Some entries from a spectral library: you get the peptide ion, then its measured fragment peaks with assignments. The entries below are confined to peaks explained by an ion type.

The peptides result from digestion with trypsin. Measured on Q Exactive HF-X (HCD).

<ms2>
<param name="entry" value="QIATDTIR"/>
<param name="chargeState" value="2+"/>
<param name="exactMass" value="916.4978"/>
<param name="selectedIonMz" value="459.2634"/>
<x>101.073 145.099 173.094 175.121 214.158 224.142 225.127 242.153 288.207 295.180 296.164 329.684 389.256 450.257 504.284 605.333 613.290 658.363 676.371 726.373 789.459</x>
<y>6 9 11 20 36 17 5 6 6 5 6 11 32 82 36 39 22 6 100 8 6</y>
<annotation>"a1" "int AT-28" "int AT" "y1" "a2" "b2-18" "b2-17" "b2" "y2" "b3-18" "b3-17" "y6-18^2+" "y3" "prec-18^2+" "y4" "y5" "b6-17" "y6-18" "y6" "b7-17" "y7"</annotation>
</ms2>
Probability: 99%

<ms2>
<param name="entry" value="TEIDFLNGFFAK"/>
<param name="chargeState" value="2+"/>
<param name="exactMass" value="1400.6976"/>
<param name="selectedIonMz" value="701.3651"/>
<x>120.082 129.104 130.088 147.115 201.126 203.105 213.090 218.153 229.121 231.100 263.106 319.145 344.186 365.223 376.191 441.204 459.217 512.294 569.315 588.274 666.334 683.359 796.446 943.515 1058.543 1154.595 1171.628</x>
<y>12 3 2 5 4 64 3 7 7 100 3 4 5 13 6 2 7 4 12 3 4 25 20 23 39 2 29</y>
<annotation>"imm F" "y1-18" "y1-17" "y1" "y2-17" "a2" "b2-18" "y2" "int ID" "b2" "int DF" "int NGF" "b3" "y3" "int IDF" "b4-18" "b4" "y4" "y5" "b5-18" "y6-17" "y6" "y7" "y8" "y9" "y10-17" "y10"</annotation>
</ms2>
Probability: 99%

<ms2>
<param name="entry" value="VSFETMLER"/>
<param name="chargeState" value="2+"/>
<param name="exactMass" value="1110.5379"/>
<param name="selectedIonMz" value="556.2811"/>
<x>120.082 159.115 175.121 187.110 316.170 334.180 417.250 548.292 649.342 760.379 778.388 925.456 1012.493</x>
<y>100 44 25 39 20 12 13 28 93 14 77 77 91</y>
<annotation>"imm F" "a2" "y1" "b2" "b3-18" "b3" "y3" "y4" "y5" "y6-18" "y6" "y7" "y8"</annotation>
</ms2>
Probability: 99%